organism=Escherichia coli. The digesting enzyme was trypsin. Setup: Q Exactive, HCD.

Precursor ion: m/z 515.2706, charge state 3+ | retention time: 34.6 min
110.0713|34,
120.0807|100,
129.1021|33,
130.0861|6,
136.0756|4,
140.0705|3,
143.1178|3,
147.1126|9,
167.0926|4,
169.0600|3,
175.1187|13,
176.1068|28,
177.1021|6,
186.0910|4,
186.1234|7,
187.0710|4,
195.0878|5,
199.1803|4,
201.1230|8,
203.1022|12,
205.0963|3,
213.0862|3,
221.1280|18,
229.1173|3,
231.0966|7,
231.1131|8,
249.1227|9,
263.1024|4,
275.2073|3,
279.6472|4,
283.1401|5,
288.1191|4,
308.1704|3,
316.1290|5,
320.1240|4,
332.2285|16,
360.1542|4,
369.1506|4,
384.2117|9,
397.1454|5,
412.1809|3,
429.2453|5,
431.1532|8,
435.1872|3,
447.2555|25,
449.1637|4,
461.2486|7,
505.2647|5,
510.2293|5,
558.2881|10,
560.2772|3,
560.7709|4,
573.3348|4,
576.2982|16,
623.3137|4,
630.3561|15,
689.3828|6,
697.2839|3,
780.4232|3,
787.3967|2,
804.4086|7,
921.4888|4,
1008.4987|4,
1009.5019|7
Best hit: DSGHLIPGHGGILDR (confidence 99%)
Modified residues: none
Elemental formula: C66H106N22O21
Calculated monoisotopic mass: 1542.7903 Da
Error: -0.2 ppm
Cleavages seen: 7 of 14
Protein: Phosphatidate cytidylyltransferase (cdsA, P0ABG2)
Location: 249-263
Protein's organism: Escherichia coli
Precursor neutral mass: 1542.790 Da
Fragment assignments: 110.0713 is H immonium, 175.1187 is y(1), 369.1506 is a(4), 384.2117 is y(7)++, 397.1454 is b(4), 461.2486 is y(9)++, 510.2293 is b(5), 573.3348 is y(5), 623.3137 is b(6), 630.3561 is y(6), 921.4888 is y(9)